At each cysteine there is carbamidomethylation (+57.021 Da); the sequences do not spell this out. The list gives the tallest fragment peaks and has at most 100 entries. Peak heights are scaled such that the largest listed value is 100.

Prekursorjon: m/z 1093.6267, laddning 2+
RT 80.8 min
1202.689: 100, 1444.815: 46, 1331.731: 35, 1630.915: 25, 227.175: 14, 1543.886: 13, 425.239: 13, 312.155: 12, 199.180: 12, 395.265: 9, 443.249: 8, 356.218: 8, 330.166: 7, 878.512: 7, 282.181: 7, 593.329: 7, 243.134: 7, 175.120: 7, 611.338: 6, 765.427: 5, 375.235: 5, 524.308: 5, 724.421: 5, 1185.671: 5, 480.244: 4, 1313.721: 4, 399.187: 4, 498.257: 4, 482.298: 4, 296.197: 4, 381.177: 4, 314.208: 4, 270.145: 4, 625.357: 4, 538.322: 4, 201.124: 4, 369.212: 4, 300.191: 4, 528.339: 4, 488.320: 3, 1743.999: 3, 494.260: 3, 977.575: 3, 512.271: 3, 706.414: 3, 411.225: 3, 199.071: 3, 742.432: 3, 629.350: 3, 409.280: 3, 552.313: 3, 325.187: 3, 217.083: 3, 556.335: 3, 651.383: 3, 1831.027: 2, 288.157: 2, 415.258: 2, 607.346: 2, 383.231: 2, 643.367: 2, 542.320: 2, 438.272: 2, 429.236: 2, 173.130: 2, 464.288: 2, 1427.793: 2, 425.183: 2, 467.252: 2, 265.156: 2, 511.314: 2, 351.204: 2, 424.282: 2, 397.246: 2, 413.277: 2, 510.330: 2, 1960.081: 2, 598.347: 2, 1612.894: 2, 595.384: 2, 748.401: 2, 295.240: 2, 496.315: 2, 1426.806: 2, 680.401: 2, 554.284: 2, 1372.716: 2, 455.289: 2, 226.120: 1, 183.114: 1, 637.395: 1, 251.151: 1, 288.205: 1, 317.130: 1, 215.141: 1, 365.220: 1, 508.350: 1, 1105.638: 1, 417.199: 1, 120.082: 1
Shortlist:
#1 LLESLSVLEPQVLNYLSLR - 99%
Cleavages seen: 17 of 18; Order taken from the database: none
Fragment assignments: {"173.130": "int. SL-CO", "175.120": "y1", "183.114": "int. SL-H2O", "199.071": "int. ES-H2O", "199.180": "a2", "201.124": "int. SL", "215.141": "int. LE-CO", "217.083": "int. ES", "226.120": "int. PQ", "227.175": "b2", "243.134": "int. LE", "270.145": "int. SLS-H2O", "282.181": "int. LSV-H2O", "288.157": "int. SLS", "288.205": "y2", "296.197": "int. LSL-H2O", "300.191": "int. LSV", "312.155": "int. LES-H2O", "314.208": "int. LSL", "325.187": "int. PQV", "330.166": "int. LES", "356.218": "b3", "375.235": "y3", "413.277": "int. LSVL", "415.258": "a4", "417.199": "int. ESLS", "425.239": "b4-H2O", "429.236": "int. SVLE", "438.272": "int. PQVL", "443.249": "b4", "488.320": "y4", "528.339": "a5", "538.322": "b5-H2O", "552.313": "int. PQVLN", "556.335": "b5", "593.329": "y10-NH3^2", "625.357": "b6-H2O", "643.367": "b6", "651.383": "y5", "724.421": "b7-H2O", "742.432": "b7", "748.401": "y6-NH3", "765.427": "y6", "878.512": "y7", "977.575": "y8", "1105.638": "y9", "1185.671": "y10-NH3", "1202.689": "y10", "1313.721": "y11-H2O", "1331.731": "y11", "1426.806": "y12-H2O", "1427.793": "y12-NH3", "1444.815": "y12", "1543.886": "y13", "1612.894": "y14-H2O", "1630.915": "y14", "1743.999": "y15", "1831.027": "y16", "1960.081": "y17"}

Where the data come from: Derived from Homo sapiens. The sample: clinical group: histologically normal; time: adult; material: monocytes; extract: basic reversed-phase peptide fractionation; method: basic reversed-phase fractionation, LTQ Orbitrap Elite; fraction: 06. Fragmentation was done with HCD.